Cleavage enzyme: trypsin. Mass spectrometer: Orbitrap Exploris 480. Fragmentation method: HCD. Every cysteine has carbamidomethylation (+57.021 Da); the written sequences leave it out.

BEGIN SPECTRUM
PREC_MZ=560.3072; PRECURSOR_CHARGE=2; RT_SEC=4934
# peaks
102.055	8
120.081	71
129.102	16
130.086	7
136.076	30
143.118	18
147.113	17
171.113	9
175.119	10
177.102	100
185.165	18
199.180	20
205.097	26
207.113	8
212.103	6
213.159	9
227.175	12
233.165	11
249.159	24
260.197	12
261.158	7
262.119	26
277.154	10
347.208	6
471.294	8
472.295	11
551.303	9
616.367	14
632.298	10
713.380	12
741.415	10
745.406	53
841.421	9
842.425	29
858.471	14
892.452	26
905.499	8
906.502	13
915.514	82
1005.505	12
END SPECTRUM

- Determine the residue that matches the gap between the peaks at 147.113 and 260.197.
  Between the peaks lies a gap of 113.084, matching leucine or isoleucine (L/I), for which the residue mass is 113.084.

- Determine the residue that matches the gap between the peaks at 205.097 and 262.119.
  With a residue mass of 57.021, glycine (G) matches the gap of 57.022.

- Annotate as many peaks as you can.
  y1 (147.113), y2 (260.197), y5 (616.367), y6 (745.406), y8 (915.514), b2 (205.097), b3 (262.119), y1-18 (129.102), y1-17 (130.086), a2 (177.102), precursor-18^2 (551.303), internal GL-28 (143.118), internal GL (171.113), immonium E (102.055), immonium F (120.081)

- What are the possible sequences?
  GFGLENLELK
Confidence in the match: confident

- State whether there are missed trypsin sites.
  No site was missed.